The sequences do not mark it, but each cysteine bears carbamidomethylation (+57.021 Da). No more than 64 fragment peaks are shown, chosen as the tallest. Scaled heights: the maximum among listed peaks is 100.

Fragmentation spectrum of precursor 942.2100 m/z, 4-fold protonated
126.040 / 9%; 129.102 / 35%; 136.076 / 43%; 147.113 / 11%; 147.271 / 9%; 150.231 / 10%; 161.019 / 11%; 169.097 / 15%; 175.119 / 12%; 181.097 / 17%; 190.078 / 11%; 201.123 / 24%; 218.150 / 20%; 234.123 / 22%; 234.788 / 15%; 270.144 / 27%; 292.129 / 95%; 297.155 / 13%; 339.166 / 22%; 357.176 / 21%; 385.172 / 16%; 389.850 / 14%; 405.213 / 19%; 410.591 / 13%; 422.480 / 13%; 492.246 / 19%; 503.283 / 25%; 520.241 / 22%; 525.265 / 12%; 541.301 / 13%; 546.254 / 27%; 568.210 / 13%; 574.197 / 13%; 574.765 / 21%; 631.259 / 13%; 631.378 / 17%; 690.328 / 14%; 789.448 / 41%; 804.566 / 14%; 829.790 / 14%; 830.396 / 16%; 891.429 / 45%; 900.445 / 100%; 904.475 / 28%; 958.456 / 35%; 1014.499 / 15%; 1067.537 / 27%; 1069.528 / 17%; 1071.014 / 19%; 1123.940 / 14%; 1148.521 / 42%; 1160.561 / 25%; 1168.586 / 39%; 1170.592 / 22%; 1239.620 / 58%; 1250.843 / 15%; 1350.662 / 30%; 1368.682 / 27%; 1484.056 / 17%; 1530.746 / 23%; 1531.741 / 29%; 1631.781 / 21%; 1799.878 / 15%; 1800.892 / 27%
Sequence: NFKEGSDIEAGVSLYQIDPATYQATYDSAKGDLAK
Conf.: 0.90
Modifications: none | Elemental formula: C166H253N41O59 | Intensity explained: 70% | Backbone bonds with an ion: 16 of 34 | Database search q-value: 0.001 | From protein: Multidrug efflux pump subunit AcrA (acrA, P0AE07) | Location: 80-114 | Taxon: Escherichia coli
Fragment annotation:
- 900.45: y_17++
- 292.13: int YQ
- 1239.62: y_12+
- 891.43: b_8+
- 136.08: imm(Y)
- 1148.52: b_11+
- 789.45: y_8+
- 1168.59: y_11+
- 129.10: y_1-H2O+
- 1350.66: y_13-NH3+
- 1531.74: y_14+ isotope
- 904.48: y_9+
- 546.25: b_10++
- 270.14: int PAT
- 1067.54: y_10+
- 1800.89: y_17+ isotope
- 503.28: y_5+
- 201.12: y_2-NH3+
- 1530.75: y_14+
- 520.24: int YQID
- 234.12: a_2+
- 357.18: int QID
- 1631.78: y_15+
- 574.77: b_11++
- 218.15: y_2+
- 405.21: int FKE
- 492.25: int SLYQ
- 1069.53: y_20-H2O++
- 631.38: y_6+
- 385.17: int DPAT
- 1799.88: y_17+
- 1014.50: y_19++
- 169.10: int PA
- 525.27: y_10-H2O++
- 147.11: y_1+

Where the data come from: Sample organism: Escherichia coli. The study develops a neural network (xiRT) to predict chromatographic retention times of crosslinked peptides and uses them to rescore crosslink identifications. Data come from a DSS-crosslinked E. coli lysate separated by SEC, SCX, hSAX and reversed-phase chromatography, and from a crosslinked Fanconi anaemia monoubiquitin ligase complex separated by SCX and reversed phase. The sample: material: Fanconi anaemia monoubiquitin ligase complex; extract: SCX fractionation; fraction: SCX 16. Peptides were produced with trypsin as the protease. Tandem mass spectra were obtained on Q Exactive.